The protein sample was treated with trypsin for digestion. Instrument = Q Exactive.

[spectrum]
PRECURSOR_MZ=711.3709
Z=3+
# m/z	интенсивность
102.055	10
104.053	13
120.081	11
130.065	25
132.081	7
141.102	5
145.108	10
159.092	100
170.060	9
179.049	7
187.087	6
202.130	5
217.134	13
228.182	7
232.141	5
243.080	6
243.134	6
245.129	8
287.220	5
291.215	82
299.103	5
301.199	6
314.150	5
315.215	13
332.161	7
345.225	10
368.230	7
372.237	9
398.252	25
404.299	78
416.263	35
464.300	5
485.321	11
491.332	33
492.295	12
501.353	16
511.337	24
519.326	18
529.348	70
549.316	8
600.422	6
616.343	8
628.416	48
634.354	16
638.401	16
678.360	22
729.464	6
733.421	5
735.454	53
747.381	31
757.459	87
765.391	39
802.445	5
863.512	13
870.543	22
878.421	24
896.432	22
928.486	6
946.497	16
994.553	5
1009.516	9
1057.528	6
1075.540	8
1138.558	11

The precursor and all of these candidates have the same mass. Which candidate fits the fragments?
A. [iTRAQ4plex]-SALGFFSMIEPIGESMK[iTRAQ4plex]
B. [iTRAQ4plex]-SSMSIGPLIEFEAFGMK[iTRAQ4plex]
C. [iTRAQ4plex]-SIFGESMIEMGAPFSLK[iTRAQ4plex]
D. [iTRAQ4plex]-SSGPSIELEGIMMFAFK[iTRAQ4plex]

Result: C, [iTRAQ4plex]-SIFGESMIEMGAPFSLK[iTRAQ4plex]. Match counts for b and y ions: 3 for A, 2 for B, 17 for C and 2 for D.

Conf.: 99%
Ions assigned: y1 = 291.215, y2 = 404.299, y3 = 491.332, y4 = 638.401, y5 = 735.454, y5^2+ = 368.230, y7 = 863.512, y8 = 994.553, b1 = 232.141, b2 = 345.225, b3 = 492.295, b4 = 549.316, b5 = 678.360, b6 = 765.391, b7 = 896.432, b8 = 1009.516, b9 = 1138.558, b6-18 = 747.381, b7-18 = 878.421, a3 = 464.300, internal PF-28 = 217.134, internal IE = 243.134, internal PF = 245.129, internal PFS-18 = 314.150, internal PFS = 332.161, E immonium = 102.055, M immonium = 104.053, F immonium = 120.081, cleaved tag = 145.108